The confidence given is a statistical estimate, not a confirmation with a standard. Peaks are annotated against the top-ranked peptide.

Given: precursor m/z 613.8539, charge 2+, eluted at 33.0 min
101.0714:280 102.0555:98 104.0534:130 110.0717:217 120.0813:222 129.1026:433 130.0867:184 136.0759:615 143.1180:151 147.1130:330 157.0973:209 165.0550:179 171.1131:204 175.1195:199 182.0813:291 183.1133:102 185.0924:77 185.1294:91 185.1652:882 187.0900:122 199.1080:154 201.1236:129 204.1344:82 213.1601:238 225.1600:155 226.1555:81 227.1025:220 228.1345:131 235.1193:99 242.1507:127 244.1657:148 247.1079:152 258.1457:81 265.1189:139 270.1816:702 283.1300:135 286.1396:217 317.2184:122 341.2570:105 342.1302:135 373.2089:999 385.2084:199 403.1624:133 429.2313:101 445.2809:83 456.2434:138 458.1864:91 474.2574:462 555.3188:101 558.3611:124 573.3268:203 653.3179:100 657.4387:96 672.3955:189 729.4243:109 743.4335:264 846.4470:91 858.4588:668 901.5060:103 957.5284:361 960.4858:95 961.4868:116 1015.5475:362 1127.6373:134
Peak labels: 373.2089 [y3], 270.1816 [b3], 858.4588 [y8], 474.2574 [y4], 129.1026 [a2], 957.5284 [y9], 147.1130 [y1], 743.4335 [y7], 286.1396 [int(VDA)], 157.0973 [b2], 573.3268 [y5], 385.2084 [int(GLVD)], 672.3955 [y6], 130.0867 [y1-17], 456.2434 [y4-18], 1127.6373 [y11], 555.3188 [b6], 102.0555 [imm. E], 258.1457 [y2-18]
Plausible peptides:
#1 VGLVDAVVTPEK [near certain, 99%]
Modified residues: none
Chemical formula: C55H95N13O18
Monoisotopic mass: 1225.6918 Da
Share of listed intensity explained: 44%
Bonds covered: 10 of 11
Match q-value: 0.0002
Observed mass: 1225.693 Da
Residues whose order the peaks leave open: P10-E11

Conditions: Proteins were subjected to digestion with trypsin. For these measurements the instrument was Q Exactive.